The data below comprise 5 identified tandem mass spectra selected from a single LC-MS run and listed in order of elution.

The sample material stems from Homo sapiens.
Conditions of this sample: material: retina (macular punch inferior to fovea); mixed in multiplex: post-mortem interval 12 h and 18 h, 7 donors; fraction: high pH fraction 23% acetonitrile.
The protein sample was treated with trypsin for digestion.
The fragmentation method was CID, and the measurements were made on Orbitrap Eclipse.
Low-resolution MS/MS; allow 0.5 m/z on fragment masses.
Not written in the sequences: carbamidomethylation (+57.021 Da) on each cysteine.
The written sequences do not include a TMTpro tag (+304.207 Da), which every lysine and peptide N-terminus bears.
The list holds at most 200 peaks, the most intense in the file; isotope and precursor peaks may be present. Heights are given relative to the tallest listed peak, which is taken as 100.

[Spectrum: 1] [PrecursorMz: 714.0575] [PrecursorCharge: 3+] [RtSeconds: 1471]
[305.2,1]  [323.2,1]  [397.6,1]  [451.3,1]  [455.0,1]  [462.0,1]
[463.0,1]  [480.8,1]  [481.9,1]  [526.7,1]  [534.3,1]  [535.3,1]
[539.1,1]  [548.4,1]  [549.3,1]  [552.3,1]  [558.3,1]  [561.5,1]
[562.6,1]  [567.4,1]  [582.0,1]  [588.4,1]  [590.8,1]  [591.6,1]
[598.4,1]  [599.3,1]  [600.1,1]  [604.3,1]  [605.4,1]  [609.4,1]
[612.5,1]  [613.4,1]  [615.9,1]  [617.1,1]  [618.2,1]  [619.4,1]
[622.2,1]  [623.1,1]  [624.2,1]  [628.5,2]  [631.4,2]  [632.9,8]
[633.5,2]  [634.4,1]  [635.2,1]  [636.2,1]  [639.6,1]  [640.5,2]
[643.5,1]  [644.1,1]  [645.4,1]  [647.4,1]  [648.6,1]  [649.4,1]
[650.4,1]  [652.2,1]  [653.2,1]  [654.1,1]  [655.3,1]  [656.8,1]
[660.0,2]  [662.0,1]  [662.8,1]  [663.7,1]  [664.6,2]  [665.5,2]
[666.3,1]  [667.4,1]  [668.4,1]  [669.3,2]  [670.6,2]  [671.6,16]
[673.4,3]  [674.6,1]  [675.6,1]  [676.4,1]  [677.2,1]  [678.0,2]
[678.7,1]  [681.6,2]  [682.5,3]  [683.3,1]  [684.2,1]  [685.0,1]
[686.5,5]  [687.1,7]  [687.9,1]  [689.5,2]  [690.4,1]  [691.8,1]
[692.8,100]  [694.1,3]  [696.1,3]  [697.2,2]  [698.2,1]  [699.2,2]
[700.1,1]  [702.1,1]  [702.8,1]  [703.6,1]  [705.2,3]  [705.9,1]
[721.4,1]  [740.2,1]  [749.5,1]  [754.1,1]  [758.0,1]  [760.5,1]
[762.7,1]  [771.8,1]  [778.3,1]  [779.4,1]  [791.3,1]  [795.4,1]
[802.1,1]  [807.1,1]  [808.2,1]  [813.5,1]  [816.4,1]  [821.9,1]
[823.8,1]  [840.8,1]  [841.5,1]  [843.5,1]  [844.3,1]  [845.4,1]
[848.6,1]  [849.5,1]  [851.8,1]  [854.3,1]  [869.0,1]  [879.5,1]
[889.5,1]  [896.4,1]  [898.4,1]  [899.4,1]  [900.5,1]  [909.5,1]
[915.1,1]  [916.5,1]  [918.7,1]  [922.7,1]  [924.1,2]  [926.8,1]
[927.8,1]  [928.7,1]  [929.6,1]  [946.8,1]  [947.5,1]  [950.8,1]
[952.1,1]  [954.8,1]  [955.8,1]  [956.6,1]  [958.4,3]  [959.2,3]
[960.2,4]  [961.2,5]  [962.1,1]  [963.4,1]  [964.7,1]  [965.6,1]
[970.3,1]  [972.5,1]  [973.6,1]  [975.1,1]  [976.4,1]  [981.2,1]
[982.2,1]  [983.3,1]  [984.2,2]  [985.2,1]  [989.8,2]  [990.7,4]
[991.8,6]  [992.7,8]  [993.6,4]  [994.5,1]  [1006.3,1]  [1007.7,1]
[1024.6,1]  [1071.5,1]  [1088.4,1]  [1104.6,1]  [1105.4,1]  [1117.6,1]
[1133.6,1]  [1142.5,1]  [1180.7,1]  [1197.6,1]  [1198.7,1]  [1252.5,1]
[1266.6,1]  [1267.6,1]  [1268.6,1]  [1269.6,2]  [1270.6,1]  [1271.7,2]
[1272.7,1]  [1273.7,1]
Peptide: GKEEQM(ox)NTM(ox)K (prob. 90%)
Explained peaks:
  664.6 b6++
  682.5 y3-NH3
  683.3 y3-NH3 iso1
  699.2 y3
  700.1 y3 iso1

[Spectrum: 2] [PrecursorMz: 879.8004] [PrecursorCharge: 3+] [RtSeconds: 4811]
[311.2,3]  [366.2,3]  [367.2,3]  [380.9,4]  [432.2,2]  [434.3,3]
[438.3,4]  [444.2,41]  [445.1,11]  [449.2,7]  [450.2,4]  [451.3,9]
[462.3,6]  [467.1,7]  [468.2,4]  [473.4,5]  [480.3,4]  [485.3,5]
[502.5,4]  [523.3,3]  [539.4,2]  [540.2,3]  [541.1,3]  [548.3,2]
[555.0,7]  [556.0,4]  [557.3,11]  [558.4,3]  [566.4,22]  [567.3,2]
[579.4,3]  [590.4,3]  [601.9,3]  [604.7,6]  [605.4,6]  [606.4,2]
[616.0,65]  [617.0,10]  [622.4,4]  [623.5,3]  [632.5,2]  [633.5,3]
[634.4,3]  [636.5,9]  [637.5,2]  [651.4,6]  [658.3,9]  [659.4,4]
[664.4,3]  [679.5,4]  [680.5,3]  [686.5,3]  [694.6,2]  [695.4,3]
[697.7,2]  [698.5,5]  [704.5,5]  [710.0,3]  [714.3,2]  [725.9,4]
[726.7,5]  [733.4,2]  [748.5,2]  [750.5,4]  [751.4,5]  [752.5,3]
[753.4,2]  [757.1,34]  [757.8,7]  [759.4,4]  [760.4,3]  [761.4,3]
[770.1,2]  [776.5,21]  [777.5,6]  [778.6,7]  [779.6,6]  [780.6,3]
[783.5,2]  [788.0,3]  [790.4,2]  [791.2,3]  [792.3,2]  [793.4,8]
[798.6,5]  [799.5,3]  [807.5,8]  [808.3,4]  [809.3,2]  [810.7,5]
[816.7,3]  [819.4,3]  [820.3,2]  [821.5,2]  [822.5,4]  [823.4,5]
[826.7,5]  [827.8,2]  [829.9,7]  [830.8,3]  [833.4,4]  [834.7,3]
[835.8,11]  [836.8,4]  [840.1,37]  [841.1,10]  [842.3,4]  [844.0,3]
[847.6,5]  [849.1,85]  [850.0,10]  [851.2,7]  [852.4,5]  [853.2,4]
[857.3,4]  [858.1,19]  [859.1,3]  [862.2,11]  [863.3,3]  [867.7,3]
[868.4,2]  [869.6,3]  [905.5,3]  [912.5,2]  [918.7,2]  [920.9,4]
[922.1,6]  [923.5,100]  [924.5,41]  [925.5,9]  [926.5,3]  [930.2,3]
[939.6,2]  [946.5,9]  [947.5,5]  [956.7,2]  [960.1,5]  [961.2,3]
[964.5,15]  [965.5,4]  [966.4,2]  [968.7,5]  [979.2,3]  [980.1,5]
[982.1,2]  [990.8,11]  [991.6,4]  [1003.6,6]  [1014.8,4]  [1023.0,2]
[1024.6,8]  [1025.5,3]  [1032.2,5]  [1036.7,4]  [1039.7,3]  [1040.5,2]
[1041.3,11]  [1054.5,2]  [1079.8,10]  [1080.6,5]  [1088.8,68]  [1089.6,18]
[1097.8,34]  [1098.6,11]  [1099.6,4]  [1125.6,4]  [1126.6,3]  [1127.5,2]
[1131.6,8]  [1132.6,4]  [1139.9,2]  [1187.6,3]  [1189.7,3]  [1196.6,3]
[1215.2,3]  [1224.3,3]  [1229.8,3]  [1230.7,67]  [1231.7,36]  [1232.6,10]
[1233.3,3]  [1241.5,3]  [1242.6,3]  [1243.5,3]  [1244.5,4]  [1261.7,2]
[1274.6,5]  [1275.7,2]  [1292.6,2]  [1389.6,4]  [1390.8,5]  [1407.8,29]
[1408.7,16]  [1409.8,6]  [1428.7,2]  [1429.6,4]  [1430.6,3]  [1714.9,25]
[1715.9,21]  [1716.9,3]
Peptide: EVGWVQQVPNATTPPATLPSSGP (prob. 99%)
Explained peaks:
  434.3 b1
  444.2 y5
  445.1 y5 iso1
  557.3 y6
  558.4 y6 iso1
  566.4 b7++
  590.4 b3
  616.0 b8++
  658.3 y7
  659.4 y7 iso1
  757.1 b11++
  776.5 b4
  777.5 b4 iso1
  807.5 b12++
  849.1 b13-H2O++
  858.1 b13++
  923.5 y10
  924.5 y10 iso1
  946.5 b15-H2O++ or b15-NH3++
  990.8 b16++
  1003.6 b6
  1024.6 y11
  1025.5 y11 iso1
  1041.3 b17++
  1088.8 b18-H2O++
  1097.8 b18++
  1125.6 y12
  1126.6 y12 iso1
  1131.6 b7
  1132.6 b7 iso1
  1196.6 y13
  1230.7 b8
  1231.7 b8 iso1
  1407.8 y15
  1408.7 y15 iso1
  1714.9 b13
  1715.9 b13 iso1

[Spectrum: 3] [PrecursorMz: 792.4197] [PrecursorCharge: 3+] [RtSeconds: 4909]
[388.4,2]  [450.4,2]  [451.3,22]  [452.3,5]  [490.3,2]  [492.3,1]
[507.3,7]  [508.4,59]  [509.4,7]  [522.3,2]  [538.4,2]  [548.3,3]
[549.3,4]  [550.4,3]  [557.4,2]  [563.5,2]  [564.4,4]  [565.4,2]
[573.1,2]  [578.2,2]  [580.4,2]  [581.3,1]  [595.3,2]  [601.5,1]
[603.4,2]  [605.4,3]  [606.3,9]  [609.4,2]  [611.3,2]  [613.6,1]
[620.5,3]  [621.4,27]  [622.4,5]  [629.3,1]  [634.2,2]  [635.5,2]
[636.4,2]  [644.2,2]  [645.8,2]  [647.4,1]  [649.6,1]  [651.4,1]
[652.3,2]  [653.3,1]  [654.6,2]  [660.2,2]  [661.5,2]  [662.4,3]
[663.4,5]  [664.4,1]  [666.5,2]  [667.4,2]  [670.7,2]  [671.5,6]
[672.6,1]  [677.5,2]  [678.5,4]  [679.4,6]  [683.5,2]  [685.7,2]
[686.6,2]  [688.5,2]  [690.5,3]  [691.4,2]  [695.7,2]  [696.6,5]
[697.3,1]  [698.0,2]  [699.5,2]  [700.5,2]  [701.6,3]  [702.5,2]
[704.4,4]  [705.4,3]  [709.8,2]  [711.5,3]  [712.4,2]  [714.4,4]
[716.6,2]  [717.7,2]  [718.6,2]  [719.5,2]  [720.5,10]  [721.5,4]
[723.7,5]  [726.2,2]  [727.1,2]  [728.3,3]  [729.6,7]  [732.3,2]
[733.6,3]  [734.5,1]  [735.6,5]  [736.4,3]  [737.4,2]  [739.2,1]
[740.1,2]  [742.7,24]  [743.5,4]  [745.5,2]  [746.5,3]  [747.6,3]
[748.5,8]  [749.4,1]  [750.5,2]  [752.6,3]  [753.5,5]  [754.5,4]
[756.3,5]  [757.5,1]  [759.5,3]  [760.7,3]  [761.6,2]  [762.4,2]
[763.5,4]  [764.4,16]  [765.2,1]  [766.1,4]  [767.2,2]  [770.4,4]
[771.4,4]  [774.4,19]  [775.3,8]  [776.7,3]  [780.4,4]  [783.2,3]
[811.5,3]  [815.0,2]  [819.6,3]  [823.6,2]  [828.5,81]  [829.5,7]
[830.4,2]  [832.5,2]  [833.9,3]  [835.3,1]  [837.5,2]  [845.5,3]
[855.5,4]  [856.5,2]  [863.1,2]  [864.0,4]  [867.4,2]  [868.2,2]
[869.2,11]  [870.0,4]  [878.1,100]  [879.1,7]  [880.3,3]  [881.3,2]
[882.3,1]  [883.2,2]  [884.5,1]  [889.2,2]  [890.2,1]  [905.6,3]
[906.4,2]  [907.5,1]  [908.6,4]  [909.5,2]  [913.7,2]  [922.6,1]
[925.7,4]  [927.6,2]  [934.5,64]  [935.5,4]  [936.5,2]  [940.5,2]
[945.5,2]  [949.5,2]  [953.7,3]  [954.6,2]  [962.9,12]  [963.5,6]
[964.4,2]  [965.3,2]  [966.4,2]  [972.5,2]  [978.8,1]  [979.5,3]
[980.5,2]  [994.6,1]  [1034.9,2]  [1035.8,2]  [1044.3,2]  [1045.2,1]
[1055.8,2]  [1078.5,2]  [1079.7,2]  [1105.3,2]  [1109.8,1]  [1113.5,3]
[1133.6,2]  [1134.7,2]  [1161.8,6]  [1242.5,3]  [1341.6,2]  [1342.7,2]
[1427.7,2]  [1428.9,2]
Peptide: SNVDMDFEVENAVLGK (prob. 99%)
Explained peaks:
  451.3 y1
  452.3 y1 iso1
  508.4 y2
  509.4 y2 iso1
  605.4 b3
  621.4 y3
  622.4 y3 iso1
  720.5 y4
  721.5 y4 iso1
  774.4 y5-NH3
  775.3 y5-NH3 iso1
  828.5 y12++ or b12++
  869.2 b13-H2O++
  878.1 b13++
  905.6 y6
  934.5 b14++
  962.9 b15++
  1113.5 b7
  1133.6 y8
  1134.7 y8 iso1
  1242.5 b8

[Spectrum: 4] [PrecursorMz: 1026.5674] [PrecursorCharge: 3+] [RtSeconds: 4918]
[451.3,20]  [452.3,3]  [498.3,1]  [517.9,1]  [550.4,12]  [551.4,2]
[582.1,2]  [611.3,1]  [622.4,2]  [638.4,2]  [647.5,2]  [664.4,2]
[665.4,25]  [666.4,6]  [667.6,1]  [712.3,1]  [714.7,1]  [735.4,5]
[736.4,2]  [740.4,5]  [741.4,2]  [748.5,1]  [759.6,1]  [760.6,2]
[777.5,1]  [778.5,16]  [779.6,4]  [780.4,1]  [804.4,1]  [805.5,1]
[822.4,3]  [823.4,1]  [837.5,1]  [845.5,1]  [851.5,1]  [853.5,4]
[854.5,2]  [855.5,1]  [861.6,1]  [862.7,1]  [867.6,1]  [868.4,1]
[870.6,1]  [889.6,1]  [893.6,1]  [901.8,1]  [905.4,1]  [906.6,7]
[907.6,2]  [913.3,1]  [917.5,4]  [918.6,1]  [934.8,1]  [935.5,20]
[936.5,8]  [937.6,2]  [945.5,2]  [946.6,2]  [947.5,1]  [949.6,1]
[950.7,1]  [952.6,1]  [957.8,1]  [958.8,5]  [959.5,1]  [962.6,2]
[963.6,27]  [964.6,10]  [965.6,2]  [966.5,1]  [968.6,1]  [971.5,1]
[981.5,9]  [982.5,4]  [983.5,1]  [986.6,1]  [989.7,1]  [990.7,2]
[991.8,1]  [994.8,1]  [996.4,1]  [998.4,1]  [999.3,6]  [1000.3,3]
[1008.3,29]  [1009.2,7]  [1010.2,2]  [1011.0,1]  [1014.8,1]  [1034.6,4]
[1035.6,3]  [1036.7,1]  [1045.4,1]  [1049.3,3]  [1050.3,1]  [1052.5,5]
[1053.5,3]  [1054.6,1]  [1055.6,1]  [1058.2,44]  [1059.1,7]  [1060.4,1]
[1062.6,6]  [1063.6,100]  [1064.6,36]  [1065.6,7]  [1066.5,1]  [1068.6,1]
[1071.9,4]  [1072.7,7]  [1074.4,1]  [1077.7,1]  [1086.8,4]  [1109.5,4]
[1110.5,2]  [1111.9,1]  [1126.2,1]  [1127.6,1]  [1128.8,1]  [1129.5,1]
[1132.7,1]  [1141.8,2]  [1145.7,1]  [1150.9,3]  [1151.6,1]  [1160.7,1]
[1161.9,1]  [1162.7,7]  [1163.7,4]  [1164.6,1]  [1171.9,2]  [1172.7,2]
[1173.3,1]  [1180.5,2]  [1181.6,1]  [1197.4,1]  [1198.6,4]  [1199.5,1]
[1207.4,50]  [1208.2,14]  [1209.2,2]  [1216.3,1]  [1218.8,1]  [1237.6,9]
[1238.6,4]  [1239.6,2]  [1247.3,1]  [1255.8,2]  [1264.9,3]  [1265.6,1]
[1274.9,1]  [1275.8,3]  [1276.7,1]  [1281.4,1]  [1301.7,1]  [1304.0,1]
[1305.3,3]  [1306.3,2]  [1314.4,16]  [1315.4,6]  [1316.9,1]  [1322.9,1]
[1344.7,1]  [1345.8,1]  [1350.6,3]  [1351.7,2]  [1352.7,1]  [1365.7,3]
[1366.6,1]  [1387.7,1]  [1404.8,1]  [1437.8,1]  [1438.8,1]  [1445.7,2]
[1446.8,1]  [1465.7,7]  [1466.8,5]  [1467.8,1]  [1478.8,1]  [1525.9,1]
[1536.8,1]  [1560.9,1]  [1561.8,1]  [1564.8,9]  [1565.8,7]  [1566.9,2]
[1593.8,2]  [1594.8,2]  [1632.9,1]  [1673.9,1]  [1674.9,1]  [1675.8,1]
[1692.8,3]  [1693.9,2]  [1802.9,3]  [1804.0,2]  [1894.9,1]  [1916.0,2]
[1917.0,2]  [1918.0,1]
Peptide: TTDLSIQPPSTDLELQAGQLDVK (prob. 99%)
Explained peaks:
  451.3 y1
  452.3 y1 iso1
  550.4 y2
  551.4 y2 iso1
  638.4 y9++
  647.5 y3-H2O
  665.4 y3
  666.4 y3 iso1
  735.4 b4
  736.4 b4 iso1
  778.5 y4
  779.6 y4 iso1
  822.4 b5
  823.4 b5 iso1
  906.6 y5
  917.5 b6-H2O
  918.6 b6-H2O iso1
  935.5 b6
  936.5 b6 iso1
  963.6 y6
  964.6 y6 iso1
  1008.3 y16++
  1034.6 y7
  1058.2 b17++
  1063.6 b7
  1064.6 b7 iso1
  1086.8 b18++
  1162.7 y8
  1163.7 y8 iso1
  1207.4 b20++
  1264.9 b21++
  1275.8 y9
  1276.7 y9 iso1
  1305.3 b22-H2O++
  1314.4 b22++
  1445.7 b11
  1446.8 b11 iso1
  1802.9 b14
  1804.0 b14 iso1
  1916.0 b15
  1917.0 b15 iso1

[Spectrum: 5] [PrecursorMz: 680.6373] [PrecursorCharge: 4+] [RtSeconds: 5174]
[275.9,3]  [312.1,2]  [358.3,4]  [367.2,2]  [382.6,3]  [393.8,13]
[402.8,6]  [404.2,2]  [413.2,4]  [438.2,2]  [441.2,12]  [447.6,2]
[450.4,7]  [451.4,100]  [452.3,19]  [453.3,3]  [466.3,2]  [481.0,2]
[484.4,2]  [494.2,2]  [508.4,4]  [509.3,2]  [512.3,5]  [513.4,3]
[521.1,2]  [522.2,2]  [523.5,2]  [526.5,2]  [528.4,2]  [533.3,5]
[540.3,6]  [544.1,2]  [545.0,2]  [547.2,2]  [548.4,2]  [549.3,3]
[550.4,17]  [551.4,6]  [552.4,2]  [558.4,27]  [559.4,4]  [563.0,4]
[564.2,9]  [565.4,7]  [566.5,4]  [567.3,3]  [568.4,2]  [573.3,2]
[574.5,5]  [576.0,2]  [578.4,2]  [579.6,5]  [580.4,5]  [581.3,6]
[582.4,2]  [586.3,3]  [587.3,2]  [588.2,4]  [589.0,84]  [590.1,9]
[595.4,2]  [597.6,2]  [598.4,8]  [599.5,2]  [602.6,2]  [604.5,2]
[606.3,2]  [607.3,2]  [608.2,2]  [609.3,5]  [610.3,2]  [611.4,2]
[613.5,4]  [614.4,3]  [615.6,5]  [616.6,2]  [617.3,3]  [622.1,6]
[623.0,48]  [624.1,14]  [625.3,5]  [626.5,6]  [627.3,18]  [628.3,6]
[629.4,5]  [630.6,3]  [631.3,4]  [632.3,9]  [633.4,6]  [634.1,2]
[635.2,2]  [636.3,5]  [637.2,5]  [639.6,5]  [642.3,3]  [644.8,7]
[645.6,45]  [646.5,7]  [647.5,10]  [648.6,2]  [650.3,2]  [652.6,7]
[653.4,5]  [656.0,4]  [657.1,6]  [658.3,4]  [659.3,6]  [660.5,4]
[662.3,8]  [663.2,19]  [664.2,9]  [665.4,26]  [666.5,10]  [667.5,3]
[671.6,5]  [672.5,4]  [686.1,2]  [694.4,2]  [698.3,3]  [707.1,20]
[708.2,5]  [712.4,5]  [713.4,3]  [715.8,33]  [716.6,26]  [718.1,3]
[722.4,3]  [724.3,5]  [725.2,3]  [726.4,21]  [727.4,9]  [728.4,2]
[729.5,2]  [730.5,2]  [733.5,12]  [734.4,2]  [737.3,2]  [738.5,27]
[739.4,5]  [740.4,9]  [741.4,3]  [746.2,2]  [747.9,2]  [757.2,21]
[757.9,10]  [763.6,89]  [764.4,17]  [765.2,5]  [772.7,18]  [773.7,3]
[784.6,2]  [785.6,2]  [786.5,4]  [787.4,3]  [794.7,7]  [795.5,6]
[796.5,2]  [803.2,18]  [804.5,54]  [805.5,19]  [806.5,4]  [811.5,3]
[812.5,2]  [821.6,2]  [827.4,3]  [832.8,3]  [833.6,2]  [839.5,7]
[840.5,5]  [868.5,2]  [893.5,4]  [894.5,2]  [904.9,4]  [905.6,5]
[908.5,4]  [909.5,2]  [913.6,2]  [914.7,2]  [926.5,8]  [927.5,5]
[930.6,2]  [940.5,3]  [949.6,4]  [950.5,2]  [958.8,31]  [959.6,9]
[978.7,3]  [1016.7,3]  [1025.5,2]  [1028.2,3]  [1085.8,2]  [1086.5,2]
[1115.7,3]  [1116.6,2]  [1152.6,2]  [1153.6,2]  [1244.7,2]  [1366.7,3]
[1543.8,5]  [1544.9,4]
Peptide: VEVTAPDVEVSLPSVEVDVK (prob. 99%)
Explained peaks:
  451.4 y1
  452.3 y1 iso1
  533.3 b2
  550.4 y2
  551.4 y2 iso1
  558.4 b8++
  589.0 y8++
  623.0 b9++
  632.3 b3
  645.6 y9++
  647.5 y3-H2O
  648.6 y3-H2O iso1
  665.4 y3
  666.5 y3 iso1
  707.1 b11-H2O++
  715.8 b11++
  733.5 b4
  734.4 b4 iso1
  738.5 y11++
  763.6 b12-H2O++
  764.4 y4
  765.2 y4 iso1
  772.7 b12++
  786.5 b5-H2O
  803.2 y12++
  804.5 b5
  805.5 b5 iso1
  893.5 y5
  894.5 y5 iso1
  958.8 y15++
  1115.7 b8
  1116.6 b8 iso1
  1543.8 b12
  1544.9 b12 iso1